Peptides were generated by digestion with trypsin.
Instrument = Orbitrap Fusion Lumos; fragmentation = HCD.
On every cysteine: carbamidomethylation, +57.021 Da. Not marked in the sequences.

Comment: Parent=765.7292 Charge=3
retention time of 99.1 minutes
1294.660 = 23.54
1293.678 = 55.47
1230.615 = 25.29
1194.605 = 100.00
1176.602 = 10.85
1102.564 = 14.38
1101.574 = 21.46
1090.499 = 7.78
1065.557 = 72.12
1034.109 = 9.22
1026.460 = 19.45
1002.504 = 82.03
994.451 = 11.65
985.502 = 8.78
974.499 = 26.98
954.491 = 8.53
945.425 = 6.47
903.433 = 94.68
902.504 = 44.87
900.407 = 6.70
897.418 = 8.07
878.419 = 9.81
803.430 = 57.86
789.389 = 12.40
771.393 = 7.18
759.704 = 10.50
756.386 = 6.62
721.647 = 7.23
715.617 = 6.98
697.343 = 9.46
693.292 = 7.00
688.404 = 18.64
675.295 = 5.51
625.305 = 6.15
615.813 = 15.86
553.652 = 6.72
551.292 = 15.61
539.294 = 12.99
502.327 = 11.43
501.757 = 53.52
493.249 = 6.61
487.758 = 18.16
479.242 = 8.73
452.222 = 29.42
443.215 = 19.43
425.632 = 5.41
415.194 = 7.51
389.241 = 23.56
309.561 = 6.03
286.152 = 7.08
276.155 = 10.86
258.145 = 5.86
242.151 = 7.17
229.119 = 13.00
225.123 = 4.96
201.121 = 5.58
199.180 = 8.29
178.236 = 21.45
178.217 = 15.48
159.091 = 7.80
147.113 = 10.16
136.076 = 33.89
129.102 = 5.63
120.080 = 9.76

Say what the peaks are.
147.11 = y1 +K, 276.16 = y2 +E, 389.24 = y3 +L, 502.33 = y4 +I, 688.40 = y5 +W, 803.43 = y6 +D, 902.50 = y7 +V, 1065.56 = y8 +Y, 1194.61 = y9 +E, 1293.68 = y10 +V, 286.15 = b2 +ER, 539.29 = b5 +PGV, 789.39 = b7 +YS, 903.43 = b8 +N, 452.22 = b8(2+), 1002.50 = b9 +V, 501.76 = b9(2+), 1101.57 = b10 +V, 551.29 = b10(2+), 1230.62 = b11 +E, 615.81 = b11(2+), 697.34 = b12(2+) +Y, 129.10 = y1-18, 258.15 = y2-18, 1176.60 = y9-18, 443.22 = b8-18(2+), 493.25 = b9-17(2+), 229.12 = int. VE, 136.08 = imm. Y, 159.09 = imm. W

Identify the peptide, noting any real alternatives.
ERPGVYSNVVEYVDWILEK
Estimated confidence: 99%
Competing matches: none close

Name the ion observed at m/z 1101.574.
The peak at m/z 1101.574 is the ion b10, which here means the first 10 residues (ERPGVYSNVV), charge 1+.

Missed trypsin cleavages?
No.